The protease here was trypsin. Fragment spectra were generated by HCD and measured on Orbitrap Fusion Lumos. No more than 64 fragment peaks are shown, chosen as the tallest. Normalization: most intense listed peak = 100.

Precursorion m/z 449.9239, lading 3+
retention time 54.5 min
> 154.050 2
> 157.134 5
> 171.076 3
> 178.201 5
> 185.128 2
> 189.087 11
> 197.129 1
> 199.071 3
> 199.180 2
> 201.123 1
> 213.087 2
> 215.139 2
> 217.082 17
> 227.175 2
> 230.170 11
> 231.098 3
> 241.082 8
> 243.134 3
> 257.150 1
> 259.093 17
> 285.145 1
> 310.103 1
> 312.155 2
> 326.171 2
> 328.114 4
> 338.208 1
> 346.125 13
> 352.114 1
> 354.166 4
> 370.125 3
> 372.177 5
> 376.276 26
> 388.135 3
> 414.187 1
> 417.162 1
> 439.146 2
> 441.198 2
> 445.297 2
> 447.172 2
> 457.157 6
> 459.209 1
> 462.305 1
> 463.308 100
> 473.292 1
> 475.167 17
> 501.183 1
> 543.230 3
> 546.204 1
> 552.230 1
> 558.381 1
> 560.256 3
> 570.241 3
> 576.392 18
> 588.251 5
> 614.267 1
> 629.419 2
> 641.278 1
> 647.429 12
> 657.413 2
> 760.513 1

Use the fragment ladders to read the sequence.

Neutral mass 1346.750 Da (precursor m/z 449.9239, 3+).

Start at 19.018 (water plus a proton) and follow the y series from the C-terminus:
y1 376.276: +357.258 = K(+229.16)
y2 463.308: +87.032 = S
y3 576.392: +113.084 = L/I
y4 647.429: +71.037 = A
y5 760.513: +113.084 = L/I
Mass difference, last y ion to MH+: 587.24 = residues left unassigned

The b ladder begins at 1.007 (a proton) and is read from the N-terminus:
b2 217.082: +216.075 = maybe D + T, or E + S; order not shown
b3 346.125: +129.043 = E
b4 475.167: +129.042 = E
b5 588.251: +113.084 = L/I

These singly charged ions give only part of the sequence: {216.075}EELLALSK(tmt). I and L are not distinguished.

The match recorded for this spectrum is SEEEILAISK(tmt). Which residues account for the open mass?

SE accounts for the 216.075 gap (calc. 216.075).
Calculated mass 1346.750 Da; observed 1346.750 Da.

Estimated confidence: near certain, 99%
Peak assignments: {"157.134": "int. LA-28", "185.128": "int. LA", "189.087": "a2", "199.071": "b2-18", "199.180": "int. IL-28", "201.123": "int. IS", "215.139": "int. EI-28", "217.082": "b2", "227.175": "int. IL", "230.170": "intact tag", "231.098": "int. EE-28", "241.082": "int. EE-18", "243.134": "int. EI", "259.093": "int. EE", "328.114": "b3-18", "346.125": "b3", "354.166": "int. EEI-18", "370.125": "int. EEE-18", "372.177": "int. EEI", "376.276": "y1", "388.135": "int. EEE", "445.297": "y2-18", "447.172": "a4", "457.157": "b4-18", "463.308": "y2", "475.167": "b4", "558.381": "y3-18", "560.256": "a5", "570.241": "b5-18", "576.392": "y3", "588.251": "b5", "629.419": "y4-18", "647.429": "y4", "760.513": "y5"}